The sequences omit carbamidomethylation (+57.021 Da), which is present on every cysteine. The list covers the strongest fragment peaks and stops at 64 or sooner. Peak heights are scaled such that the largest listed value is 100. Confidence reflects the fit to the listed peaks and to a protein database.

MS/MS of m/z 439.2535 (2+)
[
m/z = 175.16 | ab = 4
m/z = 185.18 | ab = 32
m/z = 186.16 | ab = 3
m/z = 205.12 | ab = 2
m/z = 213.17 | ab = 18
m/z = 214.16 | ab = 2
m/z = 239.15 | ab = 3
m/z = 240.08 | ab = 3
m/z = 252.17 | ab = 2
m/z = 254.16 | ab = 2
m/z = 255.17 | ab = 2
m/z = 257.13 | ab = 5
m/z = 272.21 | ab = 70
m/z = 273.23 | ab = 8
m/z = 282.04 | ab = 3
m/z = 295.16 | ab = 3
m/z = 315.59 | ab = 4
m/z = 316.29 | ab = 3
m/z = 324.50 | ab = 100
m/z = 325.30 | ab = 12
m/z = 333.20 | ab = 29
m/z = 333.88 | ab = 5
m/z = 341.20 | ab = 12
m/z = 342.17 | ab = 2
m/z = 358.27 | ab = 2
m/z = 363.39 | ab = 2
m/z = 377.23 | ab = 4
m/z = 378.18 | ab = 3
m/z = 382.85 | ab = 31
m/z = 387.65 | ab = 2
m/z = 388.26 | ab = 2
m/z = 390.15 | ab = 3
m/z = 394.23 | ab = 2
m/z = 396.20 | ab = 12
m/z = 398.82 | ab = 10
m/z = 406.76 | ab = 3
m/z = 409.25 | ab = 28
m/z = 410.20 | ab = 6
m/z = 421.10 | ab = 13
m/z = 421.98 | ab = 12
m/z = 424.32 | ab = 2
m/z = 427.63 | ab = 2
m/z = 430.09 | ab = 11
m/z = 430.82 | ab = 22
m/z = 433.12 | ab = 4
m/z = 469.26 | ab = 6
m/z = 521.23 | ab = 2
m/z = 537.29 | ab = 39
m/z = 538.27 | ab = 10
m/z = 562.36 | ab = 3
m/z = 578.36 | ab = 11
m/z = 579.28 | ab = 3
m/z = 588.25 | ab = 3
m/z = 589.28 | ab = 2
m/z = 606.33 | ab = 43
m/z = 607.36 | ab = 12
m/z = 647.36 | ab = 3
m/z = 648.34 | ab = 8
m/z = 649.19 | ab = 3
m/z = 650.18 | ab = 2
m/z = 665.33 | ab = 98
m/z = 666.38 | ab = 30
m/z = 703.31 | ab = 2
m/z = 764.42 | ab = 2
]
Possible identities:
1. LVQQHPR [0.99]
Mods: none; Calculated monoisotopic mass: 876.4930 Da; Mass error: -0.6 ppm; Share of listed intensity explained: 65%; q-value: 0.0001; Protein's organism: Escherichia coli; Measured neutral mass: 876.492 Da; Order not shown by the fragments: none
Fragment assignments: {"175.16": "y1", "185.18": "a2", "213.17": "b2", "254.16": "y2-H2O", "272.21": "y2", "333.20": "y5++", "341.20": "b3", "382.85": "y6++", "409.25": "y3", "410.20": "y3 M+1", "430.09": "precursor-H2O++", "469.26": "b4", "537.29": "y4", "538.27": "y4 M+1", "578.36": "a5", "588.25": "b5-H2O", "606.33": "b5", "607.36": "b5 M+1", "647.36": "y5-H2O", "648.34": "y5-NH3", "649.19": "y5-NH3 M+1", "665.33": "y5", "666.38": "y5 M+1"}

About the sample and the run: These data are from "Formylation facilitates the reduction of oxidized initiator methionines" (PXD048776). Organism of origin: Escherichia coli. Conditions of this sample: method: C18 nanoLC, Orbitrap Fusion Lumos, positive mode, DDA CID. The digesting enzyme was trypsin. Tandem mass spectra were obtained by CID. Fragment tolerance: 0.5 m/z.